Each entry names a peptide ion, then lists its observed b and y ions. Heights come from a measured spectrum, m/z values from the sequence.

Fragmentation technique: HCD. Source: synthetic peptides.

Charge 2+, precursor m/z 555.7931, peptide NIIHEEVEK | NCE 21
(147.11 11.0) y1 | (228.13 63.0) b2 | (341.22 24.0) b3 | (375.22 8.0) y3 | (385.69 4.0) y6 2+
(442.23 68.0) y7 2+ | (478.28 10.0) b4 | (498.77 10.0) y8 2+ | (504.27 15.0) y4 | (607.32 4.0) b5
(633.31 17.0) y5 | (736.36 6.0) b6 | (770.37 83.0) y6 | (835.43 7.0) b7 | (883.45 100.0) y7
(964.47 19.0) b8

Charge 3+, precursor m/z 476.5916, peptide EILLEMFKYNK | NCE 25
(147.11 3.0) y1 | (243.13 12.0) b2 | (261.16 2.0) y2 | (350.19 2.0) y5 2+ | (356.22 4.0) b3
(415.72 14.0) y6 2+ | (424.22 4.0) y3 | (480.24 52.0) y7 2+ | (536.78 100.0) y8 2+ | (552.31 4.0) y4
(584.31 2.0) b9 2+ | (593.32 85.0) y9 2+ | (649.86 2.0) y10 2+ | (699.38 9.0) y5 | (830.42 11.0) y6
(959.47 11.0) y7

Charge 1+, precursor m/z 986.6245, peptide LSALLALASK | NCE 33
(147.11 5.0) y1 | (201.12 4.0) b2 | (234.14 20.0) y2 | (272.16 41.0) b3 | (305.18 27.0) y3
(385.24 64.0) b4 | (418.27 50.0) y4 | (489.30 54.0) y5 | (498.33 25.0) b5 | (569.37 100.0) b6
(602.39 29.0) y6 | (682.45 23.0) b7 | (715.47 10.0) y7 | (753.49 11.0) b8 | (786.51 7.0) y8
(840.52 4.0) b9

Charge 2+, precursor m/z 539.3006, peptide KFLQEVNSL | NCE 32
(132.10 56.4) y1 | (219.13 100.0) y2 | (276.17 15.4) b2 | (323.68 5.1) b5 2+ | (333.18 15.4) y3
(389.25 24.4) b3 | (473.75 9.0) b8 2+ | (517.31 23.1) b4 | (646.36 65.4) b5 | (745.42 77.0) b6
(859.47 59.0) b7 | (946.50 25.6) b8

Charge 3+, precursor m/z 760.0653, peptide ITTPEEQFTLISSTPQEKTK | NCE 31
(147.11 10.0) y1 | (215.14 33.0) b2 | (248.16 7.0) y2 | (253.15 5.0) y4 2+ | (365.71 14.0) y6 2+
(376.26 11.0) y3 | (416.23 5.0) y7 2+ | (503.26 12.0) y9 2+ | (505.30 6.0) y4 | (559.81 7.0) y10 2+
(616.35 2.0) y11 2+ | (666.87 2.0) y12 2+ | (730.41 81.0) y6 | (740.41 5.0) y13 2+ | (804.44 7.0) y14 2+
(831.46 17.0) y7 | (868.96 16.0) y15 2+ | (918.49 31.0) y8 | (933.48 11.0) y16 2+ | (946.45 10.0) b8
(982.00 92.0) y17 2+ | (1005.52 100.0) y9 | (1032.53 29.0) y18 2+ | (1047.50 2.0) b9 | (1083.05 12.0) y19 2+
(1118.61 39.0) y10 | (1231.69 16.0) y11 | (1332.74 15.0) y12 | (1479.81 6.0) y13

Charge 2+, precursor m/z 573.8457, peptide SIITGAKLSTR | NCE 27
(175.12 4.0) y1 | (201.12 40.0) b2 | (314.21 16.0) b3 | (363.20 8.0) y3 | (366.72 7.0) y7 2+
(415.26 10.0) b4 | (417.25 46.0) y8 2+ | (472.28 1.0) b5 | (473.79 100.0) y9 2+ | (476.28 13.0) y4
(530.33 7.0) y10 2+ | (543.31 3.0) b6 | (604.38 14.0) y5 | (675.41 10.0) y6 | (732.44 48.0) y7
(784.49 4.0) b8 | (833.48 76.0) y8 | (946.57 43.0) y9

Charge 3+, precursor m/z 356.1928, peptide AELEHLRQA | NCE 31
(201.09 26.0) b2 | (218.11 5.0) y2 | (312.68 89.0) y5 2+ | (374.21 47.0) y3 | (377.20 10.0) y6 2+
(433.75 9.0) y7 2+ | (487.30 100.0) y4 | (489.26 12.0) b8 2+ | (498.27 3.0) y8 2+ | (624.36 88.0) y5
(753.40 53.0) y6 | (866.48 2.0) y7

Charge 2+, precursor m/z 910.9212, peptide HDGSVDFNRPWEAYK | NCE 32
(147.11 27.0) y1 | (310.18 40.0) y2 | (381.21 35.0) y3 | (510.26 22.0) y4 | (514.73 55.0) b9 2+
(563.26 35.0) b10 2+ | (656.30 12.0) b11 2+ | (696.34 4.0) y5 | (720.82 42.0) b12 2+ | (756.34 26.0) b13 2+
(793.39 34.0) y6 | (837.87 6.0) b14 2+ | (872.35 2.0) b8 | (1028.45 100.0) b9 | (1311.59 15.0) b11
(1440.63 28.0) b12 | (1511.67 16.0) b13 | (1674.73 5.0) b14

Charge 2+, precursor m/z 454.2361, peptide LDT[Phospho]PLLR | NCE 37
(175.12 30.0) y1 | (229.12 14.0) b2 | (249.67 22.0) y4 2+ | (288.20 20.0) y2 | (401.29 31.0) y3
(410.13 3.0) b3 | (498.34 100.0) y4 | (794.38 3.0) y6

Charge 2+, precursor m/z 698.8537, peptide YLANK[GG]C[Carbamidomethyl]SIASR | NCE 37
(175.12 24.0) y1 | (262.15 16.0) y2 | (277.15 40.0) b2 | (333.19 31.0) y3 | (348.19 6.0) b3
(446.27 14.0) y4 | (462.23 2.0) b4 | (468.24 11.0) y7 2+ | (525.26 4.0) y8 2+ | (533.30 44.0) y5
(560.78 4.0) y9 2+ | (693.33 100.0) y6 | (704.37 3.0) b5 | (935.47 36.0) y7 | (1049.52 42.0) y8
(1120.55 83.0) y9 | (1233.64 5.0) y10